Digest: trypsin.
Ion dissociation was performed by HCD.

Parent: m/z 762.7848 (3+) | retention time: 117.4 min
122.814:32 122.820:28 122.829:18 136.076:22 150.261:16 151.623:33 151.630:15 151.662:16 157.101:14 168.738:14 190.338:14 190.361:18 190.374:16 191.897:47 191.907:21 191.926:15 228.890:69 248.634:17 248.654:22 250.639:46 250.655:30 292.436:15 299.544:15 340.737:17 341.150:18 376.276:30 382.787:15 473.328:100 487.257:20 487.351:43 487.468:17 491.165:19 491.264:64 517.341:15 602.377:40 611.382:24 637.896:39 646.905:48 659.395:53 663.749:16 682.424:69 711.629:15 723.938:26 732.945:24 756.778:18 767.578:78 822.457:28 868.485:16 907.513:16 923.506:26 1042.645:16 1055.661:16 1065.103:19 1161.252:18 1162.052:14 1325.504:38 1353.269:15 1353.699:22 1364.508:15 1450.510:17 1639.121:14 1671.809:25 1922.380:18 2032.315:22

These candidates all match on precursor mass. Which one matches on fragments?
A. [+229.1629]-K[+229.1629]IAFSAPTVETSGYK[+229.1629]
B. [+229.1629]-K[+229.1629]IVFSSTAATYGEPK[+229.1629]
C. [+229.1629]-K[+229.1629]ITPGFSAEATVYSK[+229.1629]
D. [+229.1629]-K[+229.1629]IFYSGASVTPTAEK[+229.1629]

Pick B, [+229.1629]-K[+229.1629]IVFSSTAATYGEPK[+229.1629].

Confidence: very strong
Fragment ions: Y immonium 136.076, y1 376.276, y2 473.328, b5²⁺ 517.341, y3 602.377, b7²⁺ 611.382, b8-H2O²⁺ 637.896, b8²⁺ 646.905, y4 659.395, b9²⁺ 682.424, b10-H2O²⁺ 723.938, b10²⁺ 732.945, precursor-H2O³⁺ 756.778, y5 822.457, b13²⁺ 907.513, y6 923.506